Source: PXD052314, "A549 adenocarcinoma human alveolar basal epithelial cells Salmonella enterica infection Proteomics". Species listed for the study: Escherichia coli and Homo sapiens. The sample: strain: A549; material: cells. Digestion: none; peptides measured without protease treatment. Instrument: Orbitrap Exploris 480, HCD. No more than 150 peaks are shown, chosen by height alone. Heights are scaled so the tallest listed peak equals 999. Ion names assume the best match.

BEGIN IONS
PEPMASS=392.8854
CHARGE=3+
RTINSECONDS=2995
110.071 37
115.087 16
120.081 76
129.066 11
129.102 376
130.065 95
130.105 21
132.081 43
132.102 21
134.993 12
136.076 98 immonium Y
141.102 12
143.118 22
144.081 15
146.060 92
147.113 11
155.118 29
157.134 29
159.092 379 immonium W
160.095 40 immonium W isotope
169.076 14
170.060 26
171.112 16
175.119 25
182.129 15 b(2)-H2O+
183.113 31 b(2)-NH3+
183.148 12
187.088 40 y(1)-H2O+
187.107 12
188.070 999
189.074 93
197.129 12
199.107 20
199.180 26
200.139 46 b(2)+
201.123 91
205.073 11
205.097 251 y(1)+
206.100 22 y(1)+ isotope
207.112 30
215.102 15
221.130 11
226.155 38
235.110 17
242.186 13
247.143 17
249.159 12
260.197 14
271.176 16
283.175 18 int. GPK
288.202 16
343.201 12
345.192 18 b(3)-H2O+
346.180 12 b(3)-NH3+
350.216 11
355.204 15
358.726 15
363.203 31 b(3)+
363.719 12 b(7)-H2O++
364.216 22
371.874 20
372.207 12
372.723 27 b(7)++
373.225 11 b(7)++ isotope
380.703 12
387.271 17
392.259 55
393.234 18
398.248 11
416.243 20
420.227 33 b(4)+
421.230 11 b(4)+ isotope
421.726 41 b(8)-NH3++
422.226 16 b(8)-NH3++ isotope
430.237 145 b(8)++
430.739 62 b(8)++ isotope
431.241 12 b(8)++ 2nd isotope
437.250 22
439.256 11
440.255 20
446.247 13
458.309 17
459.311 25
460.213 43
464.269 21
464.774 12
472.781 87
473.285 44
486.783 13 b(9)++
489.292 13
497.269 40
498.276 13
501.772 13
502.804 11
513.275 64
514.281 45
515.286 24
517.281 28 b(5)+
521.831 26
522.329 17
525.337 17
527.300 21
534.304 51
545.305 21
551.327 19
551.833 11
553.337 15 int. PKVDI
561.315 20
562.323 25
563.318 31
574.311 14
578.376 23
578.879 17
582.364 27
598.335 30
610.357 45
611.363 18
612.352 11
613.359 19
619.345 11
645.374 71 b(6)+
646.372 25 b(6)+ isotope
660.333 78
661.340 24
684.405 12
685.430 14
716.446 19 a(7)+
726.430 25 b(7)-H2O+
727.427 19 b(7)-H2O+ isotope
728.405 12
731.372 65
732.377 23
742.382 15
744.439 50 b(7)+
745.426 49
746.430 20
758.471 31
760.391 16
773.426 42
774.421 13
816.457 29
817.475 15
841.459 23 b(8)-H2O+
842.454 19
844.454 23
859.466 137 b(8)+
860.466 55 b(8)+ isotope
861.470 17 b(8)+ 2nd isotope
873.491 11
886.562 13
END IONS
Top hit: KAYGPKVDIW 0.99
PTMs: none
Molecular formula: C57H85N13O14
Calculated mass: 1175.6339 Da
Mass error: +0.4 ppm
Bonds covered: 8 of 9
Observed mass: 1175.634 Da
Likely also present: RLGADVCAVLR, charge 3, m/z 391.56; its peaks: 175.119: y(1)+, 288.202: y(2)+, 387.271: y(3)+, 398.248: b(4)+, 458.309: y(4)+, 513.275: b(5)+, 561.315: y(5)+